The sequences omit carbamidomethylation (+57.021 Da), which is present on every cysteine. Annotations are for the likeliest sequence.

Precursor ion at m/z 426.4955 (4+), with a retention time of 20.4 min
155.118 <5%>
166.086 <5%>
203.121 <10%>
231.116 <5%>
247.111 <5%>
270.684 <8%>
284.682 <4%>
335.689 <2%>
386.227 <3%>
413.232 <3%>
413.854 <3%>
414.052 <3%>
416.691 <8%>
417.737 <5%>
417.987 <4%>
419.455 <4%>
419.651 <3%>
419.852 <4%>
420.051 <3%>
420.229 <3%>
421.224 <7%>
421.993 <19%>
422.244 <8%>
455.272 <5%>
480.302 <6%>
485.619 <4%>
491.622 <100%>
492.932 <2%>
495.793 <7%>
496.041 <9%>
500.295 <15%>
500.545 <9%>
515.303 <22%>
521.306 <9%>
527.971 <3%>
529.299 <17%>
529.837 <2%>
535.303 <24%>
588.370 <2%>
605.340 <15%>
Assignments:
y14+++: 491.622
y15+++: 535.303
precursor-H2O++++: 421.993
a2: 203.121
precursor-H2O++++ M+1: 422.244
y9++: 480.302
b2: 231.116
y10++: 529.837
Candidate: VMTQANVSRSKAVKAL
Confidence: fairly high, 90%
Also possible: n/a
Modifications: none
Molecular formula: C72H131N23O22S
Precursor error: -1.8 ppm
Bond coverage: 4 of 15
Protein match: NAC-A/B domain-containing protein (CHLRE_15g635600v5, A0A2K3CWF7)
Taxon: Chlamydomonas reinhardtii
Measured neutral mass: 1701.953 Da

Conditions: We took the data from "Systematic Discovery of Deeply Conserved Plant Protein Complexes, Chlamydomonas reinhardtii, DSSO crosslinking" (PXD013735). The specimen is from Chlamydomonas reinhardtii. The sample: run type: fraction series; strain: UTEX 90; material: whole-cell native extract; treatment: DSSO crosslinking (0.5 mM, 1 hour); extract: size exclusion chromatography fraction of native extract; fraction: SEC fraction 15. Cleavage enzyme: chymotrypsin. The instrument was Orbitrap Fusion Lumos, and the fragmentation method was CID.